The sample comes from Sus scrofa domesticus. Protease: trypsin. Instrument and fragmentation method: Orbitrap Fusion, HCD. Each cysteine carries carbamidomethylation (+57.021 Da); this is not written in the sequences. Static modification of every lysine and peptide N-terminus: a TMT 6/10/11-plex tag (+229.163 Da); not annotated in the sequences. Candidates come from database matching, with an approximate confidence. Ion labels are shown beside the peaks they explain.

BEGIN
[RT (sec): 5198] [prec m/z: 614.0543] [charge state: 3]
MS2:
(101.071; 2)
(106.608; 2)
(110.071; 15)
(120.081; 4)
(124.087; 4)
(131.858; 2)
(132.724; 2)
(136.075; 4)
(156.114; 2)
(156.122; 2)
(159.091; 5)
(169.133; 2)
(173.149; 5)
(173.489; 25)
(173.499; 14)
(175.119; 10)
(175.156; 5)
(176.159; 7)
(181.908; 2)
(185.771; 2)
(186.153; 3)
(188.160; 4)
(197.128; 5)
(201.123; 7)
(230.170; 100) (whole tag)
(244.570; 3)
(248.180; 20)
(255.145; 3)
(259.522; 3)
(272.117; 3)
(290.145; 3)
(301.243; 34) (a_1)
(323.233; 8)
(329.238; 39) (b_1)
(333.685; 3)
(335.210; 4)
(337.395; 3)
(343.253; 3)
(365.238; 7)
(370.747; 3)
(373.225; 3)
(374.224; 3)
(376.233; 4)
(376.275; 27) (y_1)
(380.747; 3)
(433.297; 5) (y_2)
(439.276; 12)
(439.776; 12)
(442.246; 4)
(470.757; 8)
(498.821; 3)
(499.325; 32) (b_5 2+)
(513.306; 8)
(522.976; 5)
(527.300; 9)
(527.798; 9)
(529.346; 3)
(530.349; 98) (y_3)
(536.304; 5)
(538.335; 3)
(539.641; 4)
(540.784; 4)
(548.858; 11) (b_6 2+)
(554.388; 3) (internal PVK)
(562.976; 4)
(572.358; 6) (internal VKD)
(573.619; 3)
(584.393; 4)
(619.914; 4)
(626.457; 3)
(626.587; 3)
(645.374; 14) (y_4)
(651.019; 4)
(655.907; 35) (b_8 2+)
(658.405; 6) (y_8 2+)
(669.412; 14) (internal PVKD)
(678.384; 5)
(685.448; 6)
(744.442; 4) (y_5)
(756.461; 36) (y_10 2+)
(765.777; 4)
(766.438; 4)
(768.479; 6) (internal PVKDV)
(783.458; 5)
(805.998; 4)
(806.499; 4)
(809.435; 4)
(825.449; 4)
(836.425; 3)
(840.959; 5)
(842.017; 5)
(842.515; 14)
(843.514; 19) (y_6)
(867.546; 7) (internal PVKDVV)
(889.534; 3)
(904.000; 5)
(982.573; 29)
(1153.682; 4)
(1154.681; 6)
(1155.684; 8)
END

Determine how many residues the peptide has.
The peptide has 11 residues.

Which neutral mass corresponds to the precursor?
1839.141 Da = 3 × (m/z − 1.00728).

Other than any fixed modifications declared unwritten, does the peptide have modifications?
Modifications to report: none.

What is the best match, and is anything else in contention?
VPVKDVVDPGK, 0.99

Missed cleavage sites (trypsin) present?
No cut occurred after K4, so the count is 1.

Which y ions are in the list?
y1, y2, y3, y4, y5, y6, y8 and y10.